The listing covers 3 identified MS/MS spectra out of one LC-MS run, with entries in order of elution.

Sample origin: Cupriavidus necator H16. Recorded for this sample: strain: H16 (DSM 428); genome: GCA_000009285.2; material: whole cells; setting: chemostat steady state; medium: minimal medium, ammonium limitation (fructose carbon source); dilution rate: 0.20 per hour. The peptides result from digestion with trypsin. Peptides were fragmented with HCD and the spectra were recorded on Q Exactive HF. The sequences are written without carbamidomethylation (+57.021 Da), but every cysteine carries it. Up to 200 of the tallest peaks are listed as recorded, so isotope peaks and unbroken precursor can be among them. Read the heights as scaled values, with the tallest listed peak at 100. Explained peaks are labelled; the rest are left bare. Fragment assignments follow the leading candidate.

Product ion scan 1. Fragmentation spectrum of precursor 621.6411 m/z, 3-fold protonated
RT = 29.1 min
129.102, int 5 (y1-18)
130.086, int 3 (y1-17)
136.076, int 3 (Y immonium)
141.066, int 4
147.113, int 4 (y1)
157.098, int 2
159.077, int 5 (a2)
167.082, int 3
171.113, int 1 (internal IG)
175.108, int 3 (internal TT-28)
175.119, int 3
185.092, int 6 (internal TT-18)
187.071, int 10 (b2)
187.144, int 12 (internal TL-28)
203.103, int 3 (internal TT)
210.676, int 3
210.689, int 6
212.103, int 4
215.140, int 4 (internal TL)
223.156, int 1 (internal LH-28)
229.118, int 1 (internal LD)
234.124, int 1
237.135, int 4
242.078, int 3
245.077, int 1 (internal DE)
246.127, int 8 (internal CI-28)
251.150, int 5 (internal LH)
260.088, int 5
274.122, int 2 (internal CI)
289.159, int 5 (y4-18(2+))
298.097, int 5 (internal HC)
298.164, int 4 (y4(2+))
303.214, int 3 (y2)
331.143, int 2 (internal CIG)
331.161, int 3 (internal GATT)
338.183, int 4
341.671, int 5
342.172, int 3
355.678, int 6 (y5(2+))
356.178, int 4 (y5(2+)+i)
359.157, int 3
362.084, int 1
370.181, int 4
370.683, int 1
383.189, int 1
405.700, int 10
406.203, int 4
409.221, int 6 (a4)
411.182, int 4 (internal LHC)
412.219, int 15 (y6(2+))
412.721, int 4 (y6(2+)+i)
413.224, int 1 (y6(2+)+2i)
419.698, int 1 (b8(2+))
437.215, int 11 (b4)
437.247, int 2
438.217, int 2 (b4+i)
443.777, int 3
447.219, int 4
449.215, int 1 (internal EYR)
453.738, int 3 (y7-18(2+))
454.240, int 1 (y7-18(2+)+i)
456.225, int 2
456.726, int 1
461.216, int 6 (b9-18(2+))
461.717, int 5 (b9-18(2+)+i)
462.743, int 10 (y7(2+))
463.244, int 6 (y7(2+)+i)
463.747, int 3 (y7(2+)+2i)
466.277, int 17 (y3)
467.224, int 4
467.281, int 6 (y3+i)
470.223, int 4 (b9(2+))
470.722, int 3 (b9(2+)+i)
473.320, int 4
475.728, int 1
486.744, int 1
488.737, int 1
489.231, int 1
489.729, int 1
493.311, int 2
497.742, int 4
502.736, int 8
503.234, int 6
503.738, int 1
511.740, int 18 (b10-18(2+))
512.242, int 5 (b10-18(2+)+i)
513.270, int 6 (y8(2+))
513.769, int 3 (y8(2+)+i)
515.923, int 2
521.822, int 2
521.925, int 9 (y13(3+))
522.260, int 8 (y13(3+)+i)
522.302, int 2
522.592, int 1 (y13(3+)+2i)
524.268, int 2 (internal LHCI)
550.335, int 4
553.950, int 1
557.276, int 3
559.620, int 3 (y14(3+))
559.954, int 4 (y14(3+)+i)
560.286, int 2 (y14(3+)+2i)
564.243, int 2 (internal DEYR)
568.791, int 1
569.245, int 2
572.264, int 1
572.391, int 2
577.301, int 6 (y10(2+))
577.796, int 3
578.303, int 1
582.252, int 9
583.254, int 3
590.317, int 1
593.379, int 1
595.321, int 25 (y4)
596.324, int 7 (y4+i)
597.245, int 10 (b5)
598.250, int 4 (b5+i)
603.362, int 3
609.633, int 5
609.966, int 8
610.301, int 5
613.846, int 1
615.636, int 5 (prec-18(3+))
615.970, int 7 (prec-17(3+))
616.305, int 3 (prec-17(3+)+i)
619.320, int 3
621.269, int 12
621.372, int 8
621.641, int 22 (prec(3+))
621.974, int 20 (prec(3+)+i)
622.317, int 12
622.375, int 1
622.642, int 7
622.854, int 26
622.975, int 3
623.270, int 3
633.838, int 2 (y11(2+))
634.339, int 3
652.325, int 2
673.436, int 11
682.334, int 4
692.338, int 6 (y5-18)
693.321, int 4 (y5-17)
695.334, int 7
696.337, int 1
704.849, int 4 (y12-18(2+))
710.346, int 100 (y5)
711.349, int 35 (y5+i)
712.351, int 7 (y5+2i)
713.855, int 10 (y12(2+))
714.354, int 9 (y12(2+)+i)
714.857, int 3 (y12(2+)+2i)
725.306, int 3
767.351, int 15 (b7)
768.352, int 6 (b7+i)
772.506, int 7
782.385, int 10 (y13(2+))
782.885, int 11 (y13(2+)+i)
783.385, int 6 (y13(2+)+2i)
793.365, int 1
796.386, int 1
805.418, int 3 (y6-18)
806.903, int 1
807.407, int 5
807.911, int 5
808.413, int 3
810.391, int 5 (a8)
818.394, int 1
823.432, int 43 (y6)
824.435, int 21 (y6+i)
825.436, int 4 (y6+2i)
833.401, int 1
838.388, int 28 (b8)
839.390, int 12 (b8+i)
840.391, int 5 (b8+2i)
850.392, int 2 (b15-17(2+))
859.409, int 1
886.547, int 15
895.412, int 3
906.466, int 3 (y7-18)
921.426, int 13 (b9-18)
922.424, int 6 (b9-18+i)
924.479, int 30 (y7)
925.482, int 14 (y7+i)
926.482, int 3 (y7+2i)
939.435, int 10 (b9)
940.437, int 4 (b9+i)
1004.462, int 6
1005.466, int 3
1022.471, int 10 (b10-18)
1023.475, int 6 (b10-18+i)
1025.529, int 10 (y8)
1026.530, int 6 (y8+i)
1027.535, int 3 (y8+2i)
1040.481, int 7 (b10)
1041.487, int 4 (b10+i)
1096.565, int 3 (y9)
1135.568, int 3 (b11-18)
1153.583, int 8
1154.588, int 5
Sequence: GELHCIGATTLDEYRK (very high)

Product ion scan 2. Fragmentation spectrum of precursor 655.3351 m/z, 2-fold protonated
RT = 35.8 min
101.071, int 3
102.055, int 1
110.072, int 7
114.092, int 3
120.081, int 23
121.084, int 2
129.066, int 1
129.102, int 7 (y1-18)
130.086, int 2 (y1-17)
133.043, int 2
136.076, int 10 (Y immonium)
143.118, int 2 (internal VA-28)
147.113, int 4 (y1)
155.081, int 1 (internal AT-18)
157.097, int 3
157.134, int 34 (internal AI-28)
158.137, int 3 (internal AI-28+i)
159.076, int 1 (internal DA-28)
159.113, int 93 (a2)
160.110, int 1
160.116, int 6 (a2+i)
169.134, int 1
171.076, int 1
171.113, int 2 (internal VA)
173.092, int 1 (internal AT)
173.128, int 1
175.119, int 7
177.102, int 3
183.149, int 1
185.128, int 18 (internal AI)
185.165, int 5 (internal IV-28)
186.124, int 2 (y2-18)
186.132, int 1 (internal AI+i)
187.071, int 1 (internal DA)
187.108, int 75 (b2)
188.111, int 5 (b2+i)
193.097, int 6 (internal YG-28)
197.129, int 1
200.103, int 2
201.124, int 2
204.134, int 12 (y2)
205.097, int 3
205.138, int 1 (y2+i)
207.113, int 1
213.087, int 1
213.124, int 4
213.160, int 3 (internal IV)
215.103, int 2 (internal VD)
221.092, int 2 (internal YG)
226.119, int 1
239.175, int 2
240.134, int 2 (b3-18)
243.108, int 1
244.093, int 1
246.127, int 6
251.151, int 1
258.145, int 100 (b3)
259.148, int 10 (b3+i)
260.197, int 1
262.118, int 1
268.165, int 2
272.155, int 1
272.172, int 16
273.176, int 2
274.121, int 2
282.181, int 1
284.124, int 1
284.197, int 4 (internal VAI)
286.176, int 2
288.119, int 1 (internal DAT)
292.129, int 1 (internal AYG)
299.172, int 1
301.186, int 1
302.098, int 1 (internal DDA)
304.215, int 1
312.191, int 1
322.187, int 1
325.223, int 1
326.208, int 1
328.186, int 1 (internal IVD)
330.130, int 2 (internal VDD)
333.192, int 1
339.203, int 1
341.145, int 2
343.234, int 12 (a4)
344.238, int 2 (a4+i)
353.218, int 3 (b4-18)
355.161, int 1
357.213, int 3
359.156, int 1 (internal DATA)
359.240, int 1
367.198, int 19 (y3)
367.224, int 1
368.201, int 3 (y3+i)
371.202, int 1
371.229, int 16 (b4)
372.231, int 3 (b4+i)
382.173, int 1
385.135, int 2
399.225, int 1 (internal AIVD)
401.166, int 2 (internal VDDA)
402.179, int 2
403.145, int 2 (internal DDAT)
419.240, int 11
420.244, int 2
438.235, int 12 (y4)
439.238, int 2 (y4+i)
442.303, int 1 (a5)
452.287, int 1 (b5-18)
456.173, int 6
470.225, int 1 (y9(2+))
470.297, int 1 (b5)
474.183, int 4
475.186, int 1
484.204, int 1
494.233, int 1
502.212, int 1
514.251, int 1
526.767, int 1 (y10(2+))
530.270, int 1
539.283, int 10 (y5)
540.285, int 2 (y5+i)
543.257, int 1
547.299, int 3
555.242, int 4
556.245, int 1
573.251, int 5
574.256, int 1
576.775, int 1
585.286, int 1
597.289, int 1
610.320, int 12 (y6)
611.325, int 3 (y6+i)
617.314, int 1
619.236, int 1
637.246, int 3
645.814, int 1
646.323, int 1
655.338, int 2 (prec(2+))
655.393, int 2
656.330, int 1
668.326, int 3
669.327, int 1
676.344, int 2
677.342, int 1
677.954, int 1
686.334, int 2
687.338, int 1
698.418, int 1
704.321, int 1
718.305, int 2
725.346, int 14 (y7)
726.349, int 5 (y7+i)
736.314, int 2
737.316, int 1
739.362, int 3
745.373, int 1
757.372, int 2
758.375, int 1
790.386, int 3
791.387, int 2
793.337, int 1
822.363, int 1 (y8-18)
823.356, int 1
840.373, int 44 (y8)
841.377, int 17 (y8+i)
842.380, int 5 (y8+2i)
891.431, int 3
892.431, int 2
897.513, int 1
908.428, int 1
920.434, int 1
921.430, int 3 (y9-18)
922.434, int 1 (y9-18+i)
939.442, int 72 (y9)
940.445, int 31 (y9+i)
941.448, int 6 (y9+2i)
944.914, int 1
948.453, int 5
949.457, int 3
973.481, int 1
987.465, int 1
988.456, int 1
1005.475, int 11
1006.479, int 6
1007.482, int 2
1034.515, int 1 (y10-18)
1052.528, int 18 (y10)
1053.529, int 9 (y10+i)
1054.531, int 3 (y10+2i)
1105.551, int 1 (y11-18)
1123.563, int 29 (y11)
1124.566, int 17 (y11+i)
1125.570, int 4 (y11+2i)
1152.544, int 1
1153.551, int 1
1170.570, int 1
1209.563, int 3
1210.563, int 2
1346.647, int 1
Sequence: SVAIVDDATAYGK (very high)

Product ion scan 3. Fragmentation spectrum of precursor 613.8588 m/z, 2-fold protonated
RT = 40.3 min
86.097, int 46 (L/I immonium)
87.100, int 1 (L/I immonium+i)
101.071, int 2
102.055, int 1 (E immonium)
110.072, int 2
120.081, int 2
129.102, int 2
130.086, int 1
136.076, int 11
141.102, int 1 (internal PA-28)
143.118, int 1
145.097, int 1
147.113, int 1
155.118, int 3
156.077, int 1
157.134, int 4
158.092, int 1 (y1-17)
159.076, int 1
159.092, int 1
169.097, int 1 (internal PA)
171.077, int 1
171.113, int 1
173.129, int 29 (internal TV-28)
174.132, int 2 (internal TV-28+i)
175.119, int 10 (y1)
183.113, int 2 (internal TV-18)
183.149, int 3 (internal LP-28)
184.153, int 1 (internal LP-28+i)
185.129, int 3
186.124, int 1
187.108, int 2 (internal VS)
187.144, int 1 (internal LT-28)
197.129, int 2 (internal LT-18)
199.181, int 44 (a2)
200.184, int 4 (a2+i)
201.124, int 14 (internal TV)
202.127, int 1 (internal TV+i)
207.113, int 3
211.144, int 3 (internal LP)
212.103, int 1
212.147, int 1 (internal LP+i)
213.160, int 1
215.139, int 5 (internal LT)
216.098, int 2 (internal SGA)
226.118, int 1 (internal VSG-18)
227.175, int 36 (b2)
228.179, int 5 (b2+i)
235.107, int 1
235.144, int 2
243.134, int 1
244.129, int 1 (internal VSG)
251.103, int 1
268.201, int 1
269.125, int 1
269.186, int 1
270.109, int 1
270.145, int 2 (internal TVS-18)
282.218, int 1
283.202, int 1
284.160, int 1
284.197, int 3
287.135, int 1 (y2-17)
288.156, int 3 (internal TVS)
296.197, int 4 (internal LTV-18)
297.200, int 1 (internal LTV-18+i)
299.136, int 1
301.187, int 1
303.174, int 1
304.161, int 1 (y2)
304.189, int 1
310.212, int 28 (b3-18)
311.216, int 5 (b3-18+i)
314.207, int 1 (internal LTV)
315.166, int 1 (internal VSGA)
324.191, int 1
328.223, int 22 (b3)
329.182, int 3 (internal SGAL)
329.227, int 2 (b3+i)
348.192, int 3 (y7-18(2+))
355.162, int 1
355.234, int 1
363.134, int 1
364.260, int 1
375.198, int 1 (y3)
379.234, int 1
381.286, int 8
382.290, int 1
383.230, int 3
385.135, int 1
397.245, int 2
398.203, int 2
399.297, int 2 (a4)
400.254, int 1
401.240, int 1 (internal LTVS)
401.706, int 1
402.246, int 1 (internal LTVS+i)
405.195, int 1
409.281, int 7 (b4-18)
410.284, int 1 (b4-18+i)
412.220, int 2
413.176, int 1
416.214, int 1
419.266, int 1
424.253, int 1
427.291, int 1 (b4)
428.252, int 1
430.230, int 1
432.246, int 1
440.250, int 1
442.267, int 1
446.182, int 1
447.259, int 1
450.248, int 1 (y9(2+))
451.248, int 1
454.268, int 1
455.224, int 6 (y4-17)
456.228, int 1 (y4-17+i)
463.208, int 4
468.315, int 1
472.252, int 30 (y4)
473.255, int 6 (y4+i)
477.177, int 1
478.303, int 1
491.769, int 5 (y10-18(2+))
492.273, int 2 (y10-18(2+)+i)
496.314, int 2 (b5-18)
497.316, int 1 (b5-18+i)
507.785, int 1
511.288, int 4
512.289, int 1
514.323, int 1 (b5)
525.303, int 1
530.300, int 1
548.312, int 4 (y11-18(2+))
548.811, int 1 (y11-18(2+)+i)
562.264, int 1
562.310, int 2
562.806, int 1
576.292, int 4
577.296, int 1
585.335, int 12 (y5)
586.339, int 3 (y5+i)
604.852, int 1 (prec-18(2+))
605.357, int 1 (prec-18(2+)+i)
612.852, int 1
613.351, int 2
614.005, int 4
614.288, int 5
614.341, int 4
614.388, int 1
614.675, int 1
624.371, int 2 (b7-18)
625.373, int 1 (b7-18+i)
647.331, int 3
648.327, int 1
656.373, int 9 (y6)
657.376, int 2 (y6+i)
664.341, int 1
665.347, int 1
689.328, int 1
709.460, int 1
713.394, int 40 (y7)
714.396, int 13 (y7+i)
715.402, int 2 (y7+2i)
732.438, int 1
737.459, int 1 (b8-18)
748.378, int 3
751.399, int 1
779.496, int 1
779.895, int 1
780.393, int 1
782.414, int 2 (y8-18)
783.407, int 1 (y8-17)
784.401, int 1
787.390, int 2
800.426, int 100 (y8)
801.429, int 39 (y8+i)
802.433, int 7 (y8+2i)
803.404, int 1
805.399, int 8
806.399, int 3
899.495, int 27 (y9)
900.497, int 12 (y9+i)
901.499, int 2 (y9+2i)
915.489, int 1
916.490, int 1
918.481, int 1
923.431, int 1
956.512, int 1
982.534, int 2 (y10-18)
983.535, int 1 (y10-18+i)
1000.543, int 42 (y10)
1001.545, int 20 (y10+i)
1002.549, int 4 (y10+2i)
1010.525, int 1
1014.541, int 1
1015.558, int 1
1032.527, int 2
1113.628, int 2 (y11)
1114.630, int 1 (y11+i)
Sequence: LLTVSGALPAER (very high)
Apparently also in the isolation window: IAYVTGGM(ox)GGIGTAICQR [z=3] - 185.129 = b2, 447.259 = b4, 463.208 = y3, 576.292 = y4, 647.331 = y5, 748.378 = y6, 805.399 = y7, 918.481 = y8, 923.431 = b10, 1032.527 = y10